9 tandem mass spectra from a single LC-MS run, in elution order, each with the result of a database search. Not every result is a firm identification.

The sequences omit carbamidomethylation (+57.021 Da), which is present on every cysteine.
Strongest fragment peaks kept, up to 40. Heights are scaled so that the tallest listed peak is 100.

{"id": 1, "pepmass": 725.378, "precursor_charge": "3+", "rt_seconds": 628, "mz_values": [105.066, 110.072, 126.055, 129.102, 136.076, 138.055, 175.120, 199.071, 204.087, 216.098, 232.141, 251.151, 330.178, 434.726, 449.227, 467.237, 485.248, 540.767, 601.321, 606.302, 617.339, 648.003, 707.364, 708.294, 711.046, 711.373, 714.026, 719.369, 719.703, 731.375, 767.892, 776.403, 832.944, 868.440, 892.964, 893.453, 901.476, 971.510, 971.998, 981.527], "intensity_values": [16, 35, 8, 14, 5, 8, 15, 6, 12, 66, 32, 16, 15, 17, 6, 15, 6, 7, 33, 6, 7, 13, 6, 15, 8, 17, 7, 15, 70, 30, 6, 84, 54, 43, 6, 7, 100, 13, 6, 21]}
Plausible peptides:
- SQ[+0.9840]RHLGGSQQLLHNKQEGR (confidence 90%)
- SQR[+0.9840]HLGGSQQLLHNKQEGR (confidence 10%)
The peaks do not settle the modification site.
Fragment ions, assuming the first: [(175.120, "y1"), (232.141, "y2"), (617.339, "y5"), (731.375, "y6"), (868.440, "y7"), (434.726, "y7^2"), (981.527, "y8"), (776.403, "y14^2"), (832.944, "y15^2"), (901.476, "y16^2"), (601.321, "y16^3"), (540.767, "b10^2"), (971.998, "b17^2"), (767.892, "y14-NH3^2"), (892.964, "y16-NH3^2"), (199.071, "b2-H2O"), (606.302, "b5-NH3"), (719.703, "parent-NH3^3"), (216.098, "SQ internal"), (251.151, "HL internal"), (110.072, "imm H")]

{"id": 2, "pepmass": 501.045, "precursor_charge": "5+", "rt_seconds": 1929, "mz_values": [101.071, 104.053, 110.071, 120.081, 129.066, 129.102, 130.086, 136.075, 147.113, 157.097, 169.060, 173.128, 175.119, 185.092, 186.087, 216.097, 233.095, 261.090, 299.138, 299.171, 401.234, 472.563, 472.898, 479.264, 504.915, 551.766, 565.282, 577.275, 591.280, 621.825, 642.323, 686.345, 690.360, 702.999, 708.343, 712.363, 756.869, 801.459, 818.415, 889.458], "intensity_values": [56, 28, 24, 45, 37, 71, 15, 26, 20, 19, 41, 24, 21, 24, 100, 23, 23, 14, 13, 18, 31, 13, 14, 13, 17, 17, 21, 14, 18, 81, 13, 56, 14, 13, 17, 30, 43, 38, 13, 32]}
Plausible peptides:
- GQLPSGSSQFPHGQKGQ[+0.9840]HYFGQK (confidence 45%)
- GQLPSGSSQFPHGQ[+0.9840]KGQHYFGQK (confidence 45%)
The peaks do not settle the modification site.
Fragment ions, assuming the first: [(147.113, "y1"), (479.264, "y4"), (642.323, "y5"), (708.343, "y12^2"), (472.563, "y12^3"), (756.869, "y13^2"), (504.915, "y13^3"), (186.087, "b2"), (299.171, "b3"), (129.102, "y1-H2O"), (130.086, "y1-NH3"), (169.060, "b2-NH3"), (101.071, "imm Q"), (110.071, "imm H"), (120.081, "imm F"), (136.075, "imm Y"), (472.898, "y12^3 13C")]

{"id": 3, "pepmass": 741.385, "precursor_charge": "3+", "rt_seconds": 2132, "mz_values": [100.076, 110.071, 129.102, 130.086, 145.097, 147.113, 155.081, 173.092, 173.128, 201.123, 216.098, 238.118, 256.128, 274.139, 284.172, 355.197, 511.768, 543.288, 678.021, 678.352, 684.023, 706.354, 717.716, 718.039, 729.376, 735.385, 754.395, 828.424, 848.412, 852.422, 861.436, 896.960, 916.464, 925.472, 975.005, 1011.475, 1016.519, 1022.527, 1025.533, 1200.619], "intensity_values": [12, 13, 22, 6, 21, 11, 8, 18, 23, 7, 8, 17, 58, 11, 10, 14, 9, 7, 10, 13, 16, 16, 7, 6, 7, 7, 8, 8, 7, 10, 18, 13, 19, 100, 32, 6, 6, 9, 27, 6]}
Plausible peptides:
- ATTVGAVDRLTDTSKYTGTHK (confidence 99%)
Fragment ions: [(147.113, "y1"), (284.172, "y2"), (543.288, "y5"), (706.354, "y6"), (1022.527, "y9"), (511.768, "y9^2"), (754.395, "y13^2"), (861.436, "y15^2"), (896.960, "y16^2"), (925.472, "y17^2"), (975.005, "y18^2"), (1025.533, "y19^2"), (684.023, "y19^3"), (173.092, "b2"), (274.139, "b3"), (1200.619, "b12"), (129.102, "y1-H2O"), (130.086, "y1-NH3"), (916.464, "y17-H2O^2"), (1016.519, "y19-H2O^2"), (155.081, "b2-H2O"), (256.128, "b3-H2O"), (355.197, "b4-H2O"), (145.097, "a2"), (735.385, "parent-H2O^3"), (173.128, "TV-CO internal"), (201.123, "TV internal"), (110.071, "imm H")]

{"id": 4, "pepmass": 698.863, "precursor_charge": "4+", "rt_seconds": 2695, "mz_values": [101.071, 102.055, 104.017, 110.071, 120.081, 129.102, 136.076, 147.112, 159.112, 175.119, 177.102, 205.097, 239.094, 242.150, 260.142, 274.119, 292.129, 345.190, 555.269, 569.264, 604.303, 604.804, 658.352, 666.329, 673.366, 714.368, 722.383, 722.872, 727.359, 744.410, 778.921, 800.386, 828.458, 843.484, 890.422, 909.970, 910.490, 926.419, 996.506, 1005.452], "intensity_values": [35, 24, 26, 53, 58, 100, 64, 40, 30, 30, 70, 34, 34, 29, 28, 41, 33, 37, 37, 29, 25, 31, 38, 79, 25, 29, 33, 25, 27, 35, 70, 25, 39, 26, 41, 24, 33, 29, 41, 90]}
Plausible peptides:
- GRKQGGSQ[+0.9840]SSYVLQTEELVANKQQR (confidence 45%)
- GRKQ[+0.9840]GGSQSSYVLQTEELVANKQQR (confidence 45%)
The peaks do not settle the modification site.
Fragment ions, assuming the first: [(175.119, "y1"), (673.366, "y5"), (744.410, "y6"), (843.484, "y7"), (658.352, "y11^2"), (722.383, "y12^2"), (778.921, "y13^2"), (828.458, "y14^2"), (800.386, "b8"), (569.264, "b11^2"), (666.329, "b13-H2O^2"), (101.071, "imm Q"), (102.055, "imm E"), (136.076, "imm Y")]
Apparently also in the isolation window: GFSVDYYNTTTK (2+), giving y1 147.112, b2 205.097, b3 292.129, y6 727.359, y7 890.422, y8 1005.452

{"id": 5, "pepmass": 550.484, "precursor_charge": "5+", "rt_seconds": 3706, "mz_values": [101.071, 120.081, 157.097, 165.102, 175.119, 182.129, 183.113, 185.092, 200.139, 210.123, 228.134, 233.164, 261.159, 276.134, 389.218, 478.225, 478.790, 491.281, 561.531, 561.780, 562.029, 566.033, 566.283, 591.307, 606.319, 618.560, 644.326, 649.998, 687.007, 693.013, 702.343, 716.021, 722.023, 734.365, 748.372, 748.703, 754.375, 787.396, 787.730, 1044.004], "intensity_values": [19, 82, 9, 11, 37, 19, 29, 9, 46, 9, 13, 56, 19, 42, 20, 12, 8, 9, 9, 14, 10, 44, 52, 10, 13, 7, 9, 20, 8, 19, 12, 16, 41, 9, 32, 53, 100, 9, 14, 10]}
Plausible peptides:
- IFQVPSEMTEDIMRDRIEQVRR (confidence 90%)
Fragment ions: [(175.119, "y1"), (478.790, "y7^2"), (491.281, "y11^3"), (606.319, "y14^3"), (649.998, "y15^3"), (693.013, "y16^3"), (722.023, "y17^3"), (754.375, "y18^3"), (787.396, "y19^3"), (261.159, "b2"), (389.218, "b3"), (233.164, "a2"), (157.097, "PS-CO internal"), (185.092, "PS internal"), (200.139, "QV-CO internal"), (228.134, "QV internal"), (276.134, "FQ internal"), (101.071, "imm Q"), (120.081, "imm F"), (787.730, "y19^3 13C")]

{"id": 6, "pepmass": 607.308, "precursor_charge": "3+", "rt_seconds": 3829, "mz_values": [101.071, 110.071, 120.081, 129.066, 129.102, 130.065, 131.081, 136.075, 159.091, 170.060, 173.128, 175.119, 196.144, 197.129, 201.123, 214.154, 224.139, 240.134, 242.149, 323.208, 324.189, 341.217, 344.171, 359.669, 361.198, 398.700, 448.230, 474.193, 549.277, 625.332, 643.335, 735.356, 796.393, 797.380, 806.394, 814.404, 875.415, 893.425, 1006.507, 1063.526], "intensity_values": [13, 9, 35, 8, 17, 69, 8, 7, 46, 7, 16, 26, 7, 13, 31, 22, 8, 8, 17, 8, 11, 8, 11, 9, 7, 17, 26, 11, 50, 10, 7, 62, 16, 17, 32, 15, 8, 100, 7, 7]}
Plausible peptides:
- QIVSSQNGLSAWTSWR (confidence 99%)
Fragment ions: [(175.119, "y1"), (361.198, "y2"), (448.230, "y3"), (549.277, "y4"), (735.356, "y5"), (806.394, "y6"), (893.425, "y7"), (1006.507, "y8"), (1063.526, "y9"), (242.149, "b2"), (341.217, "b3"), (643.335, "b6"), (814.404, "b8"), (344.171, "y2-NH3"), (359.669, "y5-NH3^2"), (875.415, "y7-H2O"), (224.139, "b2-H2O"), (323.208, "b3-H2O"), (324.189, "b3-NH3"), (625.332, "b6-H2O"), (796.393, "b8-H2O"), (797.380, "b8-NH3"), (101.071, "a1"), (214.154, "a2"), (173.128, "LS-CO internal"), (201.123, "LS internal"), (159.091, "imm W")]

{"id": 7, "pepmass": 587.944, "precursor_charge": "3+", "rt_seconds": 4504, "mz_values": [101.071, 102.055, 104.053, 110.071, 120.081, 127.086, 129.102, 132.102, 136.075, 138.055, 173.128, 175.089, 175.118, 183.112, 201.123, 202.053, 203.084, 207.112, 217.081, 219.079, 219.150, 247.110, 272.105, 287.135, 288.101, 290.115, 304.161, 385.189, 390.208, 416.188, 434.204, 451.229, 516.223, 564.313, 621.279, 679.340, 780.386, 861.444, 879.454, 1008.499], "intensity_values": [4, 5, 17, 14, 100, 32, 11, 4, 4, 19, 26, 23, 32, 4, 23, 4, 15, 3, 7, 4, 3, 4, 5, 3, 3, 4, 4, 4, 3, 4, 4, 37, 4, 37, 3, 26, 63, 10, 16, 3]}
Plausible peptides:
- AMSIMN[+0.9840]SFVTDIFER (confidence 99%)
Fragment ions: [(175.118, "y1"), (304.161, "y2"), (451.229, "y3"), (564.313, "y4"), (679.340, "y5"), (780.386, "y6"), (879.454, "y7"), (203.084, "b2"), (290.115, "b3"), (287.135, "y2-NH3"), (434.204, "y3-NH3"), (861.444, "y7-H2O"), (272.105, "b3-H2O"), (385.189, "b4-H2O"), (175.089, "a2"), (173.128, "SI-CO internal"), (183.112, "SI-H2O internal"), (201.123, "SI internal"), (217.081, "TD internal"), (219.079, "MS internal"), (102.055, "imm E"), (104.053, "imm M"), (120.081, "imm F")]

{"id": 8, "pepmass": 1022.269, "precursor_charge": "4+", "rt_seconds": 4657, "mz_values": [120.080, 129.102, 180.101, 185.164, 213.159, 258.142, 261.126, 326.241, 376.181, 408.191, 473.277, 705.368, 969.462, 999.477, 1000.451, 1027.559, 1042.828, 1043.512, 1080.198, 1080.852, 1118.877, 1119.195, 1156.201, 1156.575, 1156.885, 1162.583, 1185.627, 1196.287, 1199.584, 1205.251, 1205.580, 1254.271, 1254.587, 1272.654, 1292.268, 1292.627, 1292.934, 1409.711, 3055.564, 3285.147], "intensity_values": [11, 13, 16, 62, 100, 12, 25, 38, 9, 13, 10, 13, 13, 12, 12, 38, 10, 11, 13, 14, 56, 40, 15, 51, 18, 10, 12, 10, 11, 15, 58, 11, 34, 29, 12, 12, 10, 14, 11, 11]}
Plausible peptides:
- VLLM[+15.9949]FLDICSELNKLCQHFEAVHSGTPVTNNLLEK (confidence 60%)
- anything else (confidence 40%)
Fragment ions: [(1027.559, "y9"), (1185.627, "y11"), (1272.654, "y12"), (1409.711, "y13"), (705.368, "y13^2"), (1080.198, "y28^3"), (1205.251, "y31^3"), (1254.271, "y32^3"), (213.159, "b2"), (326.241, "b3"), (473.277, "b4"), (129.102, "y1-H2O"), (258.142, "y2-H2O"), (185.164, "a2"), (261.126, "LM[+15.9949] internal"), (376.181, "FLD internal"), (408.191, "LM[+15.9949]F internal"), (120.080, "imm F"), (1205.580, "y31^3 13C")]

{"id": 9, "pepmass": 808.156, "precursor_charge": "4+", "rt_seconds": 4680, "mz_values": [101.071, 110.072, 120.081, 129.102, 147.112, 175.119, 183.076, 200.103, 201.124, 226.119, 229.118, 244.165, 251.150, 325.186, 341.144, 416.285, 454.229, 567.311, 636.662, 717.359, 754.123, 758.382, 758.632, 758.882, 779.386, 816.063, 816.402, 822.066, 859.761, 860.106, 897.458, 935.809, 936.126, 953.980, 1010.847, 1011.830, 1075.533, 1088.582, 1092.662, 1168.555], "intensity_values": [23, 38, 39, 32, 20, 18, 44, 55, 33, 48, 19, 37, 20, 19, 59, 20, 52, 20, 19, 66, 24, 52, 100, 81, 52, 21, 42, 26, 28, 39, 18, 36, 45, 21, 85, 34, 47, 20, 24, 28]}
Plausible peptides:
- AQPQDLIQWGADYFEALSRGETPPVRER (confidence 90%)
Fragment ions: [(175.119, "y1"), (953.980, "y16^2"), (1075.533, "y19^2"), (717.359, "y19^3"), (1168.555, "y20^2"), (779.386, "y20^3"), (822.066, "y21^3"), (859.761, "y22^3"), (897.458, "y23^3"), (935.809, "y24^3"), (1010.847, "y26^3"), (758.382, "y26^4"), (200.103, "b2"), (183.076, "b2-NH3"), (341.144, "PQD internal"), (454.229, "PQDL internal"), (567.311, "PQDLI internal"), (101.071, "imm Q"), (120.081, "imm F"), (758.632, "y26^4 13C"), (758.882, "y26^4 13C2")]

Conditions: Derived from Homo sapiens. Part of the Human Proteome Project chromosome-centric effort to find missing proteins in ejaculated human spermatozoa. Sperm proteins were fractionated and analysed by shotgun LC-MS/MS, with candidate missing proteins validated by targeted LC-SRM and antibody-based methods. Recorded for this sample: material: ejaculated spermatozoa. Cleaved with trypsin. Fragmentation type: HCD.